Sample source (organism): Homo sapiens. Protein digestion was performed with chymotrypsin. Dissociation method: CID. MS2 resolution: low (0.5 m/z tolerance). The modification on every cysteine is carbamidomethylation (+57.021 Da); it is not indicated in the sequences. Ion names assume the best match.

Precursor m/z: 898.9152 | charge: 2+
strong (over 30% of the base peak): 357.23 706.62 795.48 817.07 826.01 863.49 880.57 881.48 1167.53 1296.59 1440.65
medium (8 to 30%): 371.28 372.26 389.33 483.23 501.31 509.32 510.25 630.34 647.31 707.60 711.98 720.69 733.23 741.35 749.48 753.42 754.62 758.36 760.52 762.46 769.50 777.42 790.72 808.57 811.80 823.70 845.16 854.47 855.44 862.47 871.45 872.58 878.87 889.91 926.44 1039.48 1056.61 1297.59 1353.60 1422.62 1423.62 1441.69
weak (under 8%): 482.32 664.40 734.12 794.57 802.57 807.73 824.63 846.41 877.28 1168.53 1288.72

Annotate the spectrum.
357.23: y3, 501.31: y5, 630.34: y6, 758.36: y7, 871.45: y8, 1056.61: y10, 762.46: y15^2+, 741.35: b7, 926.44: b9, 1039.48: b10, 1167.53: b11, 1296.59: b12, 1353.60: b13, 1440.65: b14, 769.50: b15^2+, 826.01: b16^2+, 483.23: y5-H2O, 854.47: y8-NH3, 1422.62: b14-H2O, 889.91: precursor-H2O^2+, 855.44: y8-NH3 M+1, 1168.53: b11 M+1, 1297.59: b12 M+1, 1441.69: b14 M+1

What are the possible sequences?
LCGAHSDGQLQEGSPIQ
Certainty: firm

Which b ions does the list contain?
b7, b9, b10, b11, b12, b13, b14, b15 and b16.